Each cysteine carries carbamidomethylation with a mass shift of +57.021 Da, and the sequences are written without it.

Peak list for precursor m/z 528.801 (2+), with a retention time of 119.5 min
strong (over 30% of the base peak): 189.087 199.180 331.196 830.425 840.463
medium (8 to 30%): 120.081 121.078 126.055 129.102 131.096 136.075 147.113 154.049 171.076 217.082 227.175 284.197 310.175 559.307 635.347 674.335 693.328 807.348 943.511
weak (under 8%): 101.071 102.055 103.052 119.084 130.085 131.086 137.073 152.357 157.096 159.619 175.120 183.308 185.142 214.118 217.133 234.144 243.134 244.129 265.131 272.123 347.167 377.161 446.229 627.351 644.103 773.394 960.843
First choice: IIGVDIDPSK
Probability: 99%
Mods: none
Formula: C47H81N11O16
Calculated monoisotopic mass: 1055.5863 Da
Share of listed intensity explained: 54%
Precursor neutral mass: 1055.587 Da
Assignments: 147.11 y1 +K; 234.14 y2 +S; 331.20 y3 +P; 446.23 y4 +D; 559.31 y5 +I; 674.34 y6 +D; 773.39 y7 +V; 830.43 y8 +G; 943.51 y9 +I; 227.18 b2 +II; 284.20 b3 +G; 129.10 y1-18; 130.09 y1-17; 199.18 a2; 157.10 int(GV); 272.12 int(GVD)

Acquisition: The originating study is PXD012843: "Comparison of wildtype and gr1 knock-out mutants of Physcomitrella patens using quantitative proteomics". Biological source: Physcomitrium patens. The sample: material: protonema; treatment: high light; time: 1 h; mixed genotypes: wild type background (plastid roGFP2 sensor line) and gr1 knockout. Peptides were produced with trypsin as the protease. These are HCD spectra acquired on Q Exactive.